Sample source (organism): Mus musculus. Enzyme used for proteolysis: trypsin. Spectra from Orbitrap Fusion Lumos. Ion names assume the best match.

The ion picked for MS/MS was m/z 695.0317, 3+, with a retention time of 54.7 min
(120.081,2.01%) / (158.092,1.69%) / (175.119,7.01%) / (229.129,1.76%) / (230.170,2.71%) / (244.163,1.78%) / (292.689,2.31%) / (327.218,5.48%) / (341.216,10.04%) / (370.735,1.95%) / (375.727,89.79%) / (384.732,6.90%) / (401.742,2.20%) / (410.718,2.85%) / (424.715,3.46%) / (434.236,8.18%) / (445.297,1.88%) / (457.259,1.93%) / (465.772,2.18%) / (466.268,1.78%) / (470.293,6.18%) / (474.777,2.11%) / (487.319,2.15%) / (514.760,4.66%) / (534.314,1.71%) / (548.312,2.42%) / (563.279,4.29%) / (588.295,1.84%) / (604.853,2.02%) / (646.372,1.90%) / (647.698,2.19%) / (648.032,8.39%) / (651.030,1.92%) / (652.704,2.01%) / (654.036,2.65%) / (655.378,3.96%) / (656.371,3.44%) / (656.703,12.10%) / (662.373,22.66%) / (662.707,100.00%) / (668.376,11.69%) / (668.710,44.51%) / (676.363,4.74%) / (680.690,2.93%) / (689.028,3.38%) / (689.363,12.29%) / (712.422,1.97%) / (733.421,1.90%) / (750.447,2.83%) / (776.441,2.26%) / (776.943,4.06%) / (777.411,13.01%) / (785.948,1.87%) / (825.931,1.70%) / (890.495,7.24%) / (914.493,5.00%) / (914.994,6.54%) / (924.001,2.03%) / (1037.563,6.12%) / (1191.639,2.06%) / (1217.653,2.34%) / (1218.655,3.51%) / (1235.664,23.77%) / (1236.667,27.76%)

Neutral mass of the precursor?
With 1.00728 as the proton mass, (m/z − 1.00728) × 3 = 2082.073 Da.

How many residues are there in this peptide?
A total of 16 residues.

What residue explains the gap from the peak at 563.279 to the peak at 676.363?
The peaks are 113.084 apart, matching leucine or isoleucine (L/I) with residue mass 113.084.

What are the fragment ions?
ion	m/z
b_5-H3PO4²⁺	375.727
y_11 13C	1236.667
y_11	1235.664
parent-H3PO4³⁺	662.373
y_7	777.411
parent-NH3³⁺	689.363
b_4²⁺	341.216
y_4	434.236
y_8	890.495
y_1	175.119
b_2-NH3	470.293
y_9	1037.563
y_6	676.363
b_7-H2O²⁺	514.760
y_5	563.279
b_12-H3PO4²⁺ 13C	776.943
b_10-H3PO4²⁺	655.378
y_11-H2O 13C	1218.655
b_5²⁺	424.715
parent-H2O³⁺	689.028
b_5-H3PO4	750.447
tag ion	230.170
b_8-H3PO4²⁺	548.312
y_11-H2O	1217.653
b_3²⁺	292.689
b_12-H3PO4²⁺	776.441
b_2	487.319
b_7-H3PO4²⁺	474.777
b_9-H3PO4²⁺	604.853
F immonium	120.081
b_8-H2O²⁺	588.295
b_2²⁺	244.163
y_2-NH3	229.129
y_1-NH3	158.092

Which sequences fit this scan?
{"(tmt)-TRPPS(ph)PTFITIESTAR": "99%"}

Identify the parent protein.
Xin actin-binding repeat-containing protein 2 (Xirp2, Q4U4S6), residues 2856 to 2871.

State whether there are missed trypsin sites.
It has none.

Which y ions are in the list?
y1, y4, y5, y6, y7, y8, y9 and y11.